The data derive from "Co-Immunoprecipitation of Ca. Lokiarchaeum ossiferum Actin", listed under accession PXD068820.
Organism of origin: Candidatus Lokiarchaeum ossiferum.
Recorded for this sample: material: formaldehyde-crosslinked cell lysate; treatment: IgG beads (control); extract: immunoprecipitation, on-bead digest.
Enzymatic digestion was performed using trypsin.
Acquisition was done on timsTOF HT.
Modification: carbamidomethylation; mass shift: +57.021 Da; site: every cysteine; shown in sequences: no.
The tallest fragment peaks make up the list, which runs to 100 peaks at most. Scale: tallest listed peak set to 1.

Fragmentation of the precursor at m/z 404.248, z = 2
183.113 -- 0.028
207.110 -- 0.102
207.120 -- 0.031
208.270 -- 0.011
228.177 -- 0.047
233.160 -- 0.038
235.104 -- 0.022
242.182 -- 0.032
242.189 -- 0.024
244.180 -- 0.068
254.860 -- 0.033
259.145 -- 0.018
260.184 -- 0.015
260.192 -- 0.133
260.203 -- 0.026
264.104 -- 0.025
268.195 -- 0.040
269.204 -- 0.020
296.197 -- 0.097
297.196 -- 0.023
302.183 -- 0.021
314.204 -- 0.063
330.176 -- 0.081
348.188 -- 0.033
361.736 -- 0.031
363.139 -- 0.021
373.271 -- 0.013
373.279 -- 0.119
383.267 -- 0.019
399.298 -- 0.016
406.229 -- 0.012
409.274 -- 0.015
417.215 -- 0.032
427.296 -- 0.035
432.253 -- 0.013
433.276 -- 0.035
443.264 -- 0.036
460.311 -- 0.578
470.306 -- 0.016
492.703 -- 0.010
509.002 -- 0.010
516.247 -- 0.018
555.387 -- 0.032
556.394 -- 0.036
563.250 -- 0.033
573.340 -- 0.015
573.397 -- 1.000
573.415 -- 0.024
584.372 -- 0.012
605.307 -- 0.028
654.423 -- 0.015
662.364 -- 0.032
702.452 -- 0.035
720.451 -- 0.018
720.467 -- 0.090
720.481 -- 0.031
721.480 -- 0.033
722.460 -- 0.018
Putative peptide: SFISILK
Est. probability: 98%
PTMs: none
Molecular formula: C39H66N8O10
Monoisotopic mass: 806.4902 Da
Explained intensity: 70%
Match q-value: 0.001
Protein match: Transcription regulator TrmB N-terminal domain-containing protein (NEF87_003778, A0ABY6HVX3)
Observed mass: 806.481 Da
Residues whose order the peaks leave open: L6-K7
Assigned peaks:
207.11  a2
235.10  b2
242.18  y2-H2O
260.19  y2
296.20  internal ISI-H2O
314.20  internal ISI
330.18  b3-H2O
348.19  b3
373.28  y3
417.22  b4-H2O
460.31  y4
555.39  y5-H2O
573.40  y5
702.45  y6-H2O
720.47  y6